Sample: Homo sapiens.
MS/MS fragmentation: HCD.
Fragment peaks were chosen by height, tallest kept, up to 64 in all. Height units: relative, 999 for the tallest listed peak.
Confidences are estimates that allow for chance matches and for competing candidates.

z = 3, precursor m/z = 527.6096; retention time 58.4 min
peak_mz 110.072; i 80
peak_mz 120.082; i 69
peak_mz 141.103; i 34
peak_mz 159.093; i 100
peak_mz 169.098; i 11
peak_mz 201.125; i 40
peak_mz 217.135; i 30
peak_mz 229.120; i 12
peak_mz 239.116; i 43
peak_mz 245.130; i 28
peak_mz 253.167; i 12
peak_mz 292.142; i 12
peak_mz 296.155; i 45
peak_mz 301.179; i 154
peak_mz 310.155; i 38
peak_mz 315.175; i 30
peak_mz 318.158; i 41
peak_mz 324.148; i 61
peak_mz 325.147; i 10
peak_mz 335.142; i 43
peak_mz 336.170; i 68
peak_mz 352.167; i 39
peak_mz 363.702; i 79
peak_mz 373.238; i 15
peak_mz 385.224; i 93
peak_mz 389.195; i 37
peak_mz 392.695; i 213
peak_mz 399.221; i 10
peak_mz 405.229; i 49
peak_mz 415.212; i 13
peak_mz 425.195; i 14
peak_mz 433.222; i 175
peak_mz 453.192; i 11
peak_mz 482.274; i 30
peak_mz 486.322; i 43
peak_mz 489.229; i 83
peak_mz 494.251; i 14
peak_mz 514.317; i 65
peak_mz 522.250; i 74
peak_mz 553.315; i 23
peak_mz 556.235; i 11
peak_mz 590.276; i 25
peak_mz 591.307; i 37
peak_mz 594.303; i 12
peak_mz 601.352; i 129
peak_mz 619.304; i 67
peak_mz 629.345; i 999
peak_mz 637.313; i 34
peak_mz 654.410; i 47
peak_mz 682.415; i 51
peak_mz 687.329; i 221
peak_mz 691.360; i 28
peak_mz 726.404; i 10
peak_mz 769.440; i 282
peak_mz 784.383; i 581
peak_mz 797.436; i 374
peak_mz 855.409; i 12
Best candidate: DLRPFPAPPTHWF, firm, 99%
Mods: none; Chemical formula: C78H105N19O17; Monoisotopic mass: 1579.7936 Da; Precursor error: +8.5 ppm; Bonds covered: 10 of 12; Protein match: Cytochrome P450 4X1 (CYP4X1, Q8N118); Position in protein: 42-54; Taxon: Homo sapiens
Labelled peaks:
peak_mz 110.072; i 80; annotation imm H
peak_mz 120.082; i 69; annotation imm F
peak_mz 141.103; i 34; annotation int(PA-CO)
peak_mz 159.093; i 100; annotation imm W
peak_mz 169.098; i 11; annotation int(PA)
peak_mz 201.125; i 40; annotation a2
peak_mz 217.135; i 30; annotation int(PF-CO)
peak_mz 229.120; i 12; annotation b2
peak_mz 239.116; i 43; annotation int(TH)
peak_mz 245.130; i 28; annotation int(PF)
peak_mz 253.167; i 12; annotation ?
peak_mz 292.142; i 12; annotation ?
peak_mz 296.155; i 45; annotation int(HW-CO)
peak_mz 301.179; i 154; annotation ?
peak_mz 310.155; i 38; annotation ?
peak_mz 315.175; i 30; annotation b5(2+)
peak_mz 318.158; i 41; annotation int(PTH-H2O)
peak_mz 324.148; i 61; annotation int(HW)
peak_mz 325.147; i 10; annotation ?
peak_mz 335.142; i 43; annotation ?
peak_mz 336.170; i 68; annotation int(PTH)
peak_mz 352.167; i 39; annotation y2
peak_mz 363.702; i 79; annotation b6(2+)
peak_mz 373.238; i 15; annotation ?
peak_mz 385.224; i 93; annotation b3
peak_mz 389.195; i 37; annotation ?
peak_mz 392.695; i 213; annotation y6(2+)
peak_mz 399.221; i 10; annotation b7(2+)
peak_mz 405.229; i 49; annotation ?
peak_mz 415.212; i 13; annotation ?
peak_mz 425.195; i 14; annotation int(THW)
peak_mz 433.222; i 175; annotation int(PPTH)
peak_mz 453.192; i 11; annotation ?
peak_mz 482.274; i 30; annotation b4
peak_mz 486.322; i 43; annotation ?
peak_mz 489.229; i 83; annotation y3
peak_mz 494.251; i 14; annotation ?
peak_mz 514.317; i 65; annotation int(LRPF)
peak_mz 522.250; i 74; annotation int(PTHW)
peak_mz 553.315; i 23; annotation ?
peak_mz 556.235; i 11; annotation ?
peak_mz 590.276; i 25; annotation y4
peak_mz 591.307; i 37; annotation ?
peak_mz 594.303; i 12; annotation ?
peak_mz 601.352; i 129; annotation a5
peak_mz 619.304; i 67; annotation int(PPTHW)
peak_mz 629.345; i 999; annotation b5
peak_mz 637.313; i 34; annotation ?
peak_mz 654.410; i 47; annotation ?
peak_mz 682.415; i 51; annotation ?
peak_mz 687.329; i 221; annotation y5
peak_mz 691.360; i 28; annotation ?
peak_mz 726.404; i 10; annotation b6
peak_mz 769.440; i 282; annotation a7
peak_mz 784.383; i 581; annotation y6
peak_mz 797.436; i 374; annotation b7
peak_mz 855.409; i 12; annotation ?